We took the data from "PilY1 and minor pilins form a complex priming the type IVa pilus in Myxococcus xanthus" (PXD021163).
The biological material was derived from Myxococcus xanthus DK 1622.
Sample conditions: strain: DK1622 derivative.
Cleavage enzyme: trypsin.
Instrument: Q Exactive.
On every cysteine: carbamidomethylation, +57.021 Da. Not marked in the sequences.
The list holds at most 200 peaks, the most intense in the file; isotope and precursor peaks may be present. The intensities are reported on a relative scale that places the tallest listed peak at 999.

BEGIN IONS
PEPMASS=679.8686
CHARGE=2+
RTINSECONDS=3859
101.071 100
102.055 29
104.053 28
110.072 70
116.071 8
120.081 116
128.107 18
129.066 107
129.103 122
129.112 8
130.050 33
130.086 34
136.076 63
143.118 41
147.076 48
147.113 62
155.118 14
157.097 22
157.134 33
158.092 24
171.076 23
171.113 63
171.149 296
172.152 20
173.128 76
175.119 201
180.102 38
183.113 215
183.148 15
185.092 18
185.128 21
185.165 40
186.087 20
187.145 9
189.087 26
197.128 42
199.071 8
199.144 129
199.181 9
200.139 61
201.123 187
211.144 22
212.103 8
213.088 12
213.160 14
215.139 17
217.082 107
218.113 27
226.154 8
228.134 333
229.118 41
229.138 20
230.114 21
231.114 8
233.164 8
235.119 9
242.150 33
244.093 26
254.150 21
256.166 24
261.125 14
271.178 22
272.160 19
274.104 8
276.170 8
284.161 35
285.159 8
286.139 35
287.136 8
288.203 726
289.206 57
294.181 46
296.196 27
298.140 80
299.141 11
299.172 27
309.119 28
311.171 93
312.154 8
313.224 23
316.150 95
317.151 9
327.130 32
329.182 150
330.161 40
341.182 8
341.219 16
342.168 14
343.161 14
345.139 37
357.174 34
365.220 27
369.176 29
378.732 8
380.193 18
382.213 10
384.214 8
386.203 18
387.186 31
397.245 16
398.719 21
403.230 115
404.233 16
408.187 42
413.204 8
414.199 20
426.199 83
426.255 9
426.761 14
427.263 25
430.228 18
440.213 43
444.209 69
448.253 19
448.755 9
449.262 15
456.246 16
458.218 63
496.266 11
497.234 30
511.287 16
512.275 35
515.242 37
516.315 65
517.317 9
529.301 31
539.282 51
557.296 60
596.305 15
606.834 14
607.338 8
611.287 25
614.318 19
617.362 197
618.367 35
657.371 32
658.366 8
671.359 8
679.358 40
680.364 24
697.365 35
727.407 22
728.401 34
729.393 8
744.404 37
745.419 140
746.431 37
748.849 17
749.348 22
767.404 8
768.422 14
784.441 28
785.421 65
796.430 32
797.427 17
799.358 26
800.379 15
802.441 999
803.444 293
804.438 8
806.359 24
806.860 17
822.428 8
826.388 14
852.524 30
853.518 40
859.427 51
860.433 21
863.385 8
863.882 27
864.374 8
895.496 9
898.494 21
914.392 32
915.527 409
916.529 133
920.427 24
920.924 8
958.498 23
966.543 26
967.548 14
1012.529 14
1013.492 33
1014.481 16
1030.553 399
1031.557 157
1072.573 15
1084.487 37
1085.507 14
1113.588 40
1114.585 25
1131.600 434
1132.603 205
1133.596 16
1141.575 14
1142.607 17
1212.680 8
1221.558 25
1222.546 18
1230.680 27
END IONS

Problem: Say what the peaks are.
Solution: 101.071 is a2 | 129.066 is b2 | 129.112 is imm. R | 143.118 is int(AV-CO) | 158.092 is y1-NH3 | 171.113 is int(AV) | 173.128 is int(VT-CO) | 175.119 is y1 | 183.113 is int(VT-H2O) | 186.087 is int(GQ) | 187.145 is int(TL-CO) | 189.087 is int(TD-CO) | 197.128 is int(TL-H2O) | 199.071 is int(TD-H2O) | 200.139 is a3 | 201.123 is int(VT) | 212.103 is int(QT-H2O) | 215.139 is int(TL) | 217.082 is int(TD) | 228.134 is b3 | 229.118 is int(DL) | 229.138 is b3 iso1 | 230.114 is int(QT) | 254.150 is int(AVT-H2O) | 271.178 is y2-NH3 | 272.160 is int(AVT) | 286.139 is int(DLG) | 287.136 is int(GQT) | 288.203 is y2 | 289.206 is y2 iso1 | 298.140 is int(VTD-H2O) | 299.141 is int(VTD-H2O) iso1 | 299.172 is int(LGQ) | 311.171 is b4-H2O | 316.150 is int(VTD) | 317.151 is int(VTD) iso1 | 329.182 is b4 | 386.203 is y3-NH3 | 387.186 is int(AVTD) | 403.230 is y3 | 404.233 is y3 iso1 | 414.199 is int(DLGQ) | 426.199 is b5-H2O | 444.209 is b5 | 516.315 is y4 | 517.317 is y4 iso1 | 529.301 is a6 | 539.282 is b6-H2O | 557.296 is b6 | 596.305 is b7-H2O | 606.834 is y11-H2O 2+ | 607.338 is y11-H2O 2+ iso1 | 614.318 is b7 | 617.362 is y5 | 618.367 is y5 iso1 | 671.359 is prec-NH3 2+ | 727.407 is y6-H2O | 728.401 is y6-NH3 | 745.419 is y6 | 785.421 is y7-NH3 | 802.441 is y7 | 803.444 is y7 iso1 | 826.388 is b9-NH3 | 898.494 is y8-NH3 | 915.527 is y8 | 916.529 is y8 iso1 | 1030.553 is y9 | 1031.557 is y9 iso1 | 1113.588 is y10-H2O | 1114.585 is y10-H2O iso1 | 1131.600 is y10 | 1132.603 is y10 iso1 | 1230.680 is y11

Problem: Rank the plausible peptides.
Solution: GAVTDLGQTLDLR
Match confidence: confident